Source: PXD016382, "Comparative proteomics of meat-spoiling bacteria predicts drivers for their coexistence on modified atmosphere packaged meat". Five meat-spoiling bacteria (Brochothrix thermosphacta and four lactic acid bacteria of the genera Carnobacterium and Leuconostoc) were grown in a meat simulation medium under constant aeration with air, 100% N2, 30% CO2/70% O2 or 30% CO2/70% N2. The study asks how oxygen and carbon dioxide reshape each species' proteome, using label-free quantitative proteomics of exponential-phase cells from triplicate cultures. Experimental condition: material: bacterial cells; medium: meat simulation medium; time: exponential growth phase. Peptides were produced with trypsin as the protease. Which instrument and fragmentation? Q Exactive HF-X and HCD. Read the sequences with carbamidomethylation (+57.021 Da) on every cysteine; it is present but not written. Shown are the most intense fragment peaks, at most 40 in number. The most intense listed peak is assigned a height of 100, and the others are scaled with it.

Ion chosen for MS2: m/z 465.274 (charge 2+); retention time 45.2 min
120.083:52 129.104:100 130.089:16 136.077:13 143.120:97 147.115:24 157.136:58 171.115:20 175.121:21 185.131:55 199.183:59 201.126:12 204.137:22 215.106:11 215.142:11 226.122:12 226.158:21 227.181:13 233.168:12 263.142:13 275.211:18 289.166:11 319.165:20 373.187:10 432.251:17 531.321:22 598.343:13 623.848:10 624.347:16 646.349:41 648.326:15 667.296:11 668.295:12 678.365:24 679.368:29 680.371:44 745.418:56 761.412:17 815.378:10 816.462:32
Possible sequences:
#1 LAVDVLN(+0.98)GK (99%)
Mods: deamidation on N7
Formula: C41H72N10O14
Monoisotopic mass: 928.5229 Da
Bond coverage: 8 of 8
From protein: Acyl-CoA synthetase FdrA (fdrA, A0AAW9K6I9)
Fragment assignments: 129.104 y1-H2O; 157.136 a2; 745.418 y7; 185.131 b2; 646.349 y6; 816.462 y8; 147.115 y1; 531.321 y5; 204.137 y2; 319.165 y3; 432.251 y4; 130.089 y1-NH3